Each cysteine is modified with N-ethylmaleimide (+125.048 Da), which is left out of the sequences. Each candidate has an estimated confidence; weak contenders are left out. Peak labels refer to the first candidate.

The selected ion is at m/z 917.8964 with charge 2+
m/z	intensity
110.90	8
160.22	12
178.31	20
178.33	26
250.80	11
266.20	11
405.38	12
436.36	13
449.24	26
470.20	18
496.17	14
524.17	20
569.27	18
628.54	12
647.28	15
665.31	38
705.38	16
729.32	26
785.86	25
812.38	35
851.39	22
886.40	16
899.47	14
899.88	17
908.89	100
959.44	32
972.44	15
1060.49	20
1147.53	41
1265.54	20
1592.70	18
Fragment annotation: 908.89 = prec-H2O++; 1147.53 = y_11; 665.31 = y_7; 812.38 = y_8; 959.44 = y_9; 449.24 = y_5; 524.17 = b_6-NH3; 1060.49 = y_10
Ranking:
1. [Gln->pyro-Glu]-QNSNGGFSTFFSETGSGK, fairly high, 90%
PTMs: cyclisation to pyroglutamate on the N-terminus | Formula: C79H111N21O30 | Calculated monoisotopic mass: 1833.7806 Da | Bond coverage: 6 of 17 | Precursor neutral mass: 1833.778 Da | Stretches of unproven order: Q1-F7, S12-E13, T14-K18

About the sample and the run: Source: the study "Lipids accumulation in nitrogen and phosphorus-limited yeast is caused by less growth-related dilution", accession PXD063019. Organisms in this study: Yarrowia lipolytica and Rhodotorula toruloides. Experimental condition: strain: IFO0880; material: cells; method: label-free data-dependent acquisition, Orbitrap Fusion Lumos. Peptides were generated by digestion with trypsin. The spectra were recorded with HCD fragmentation.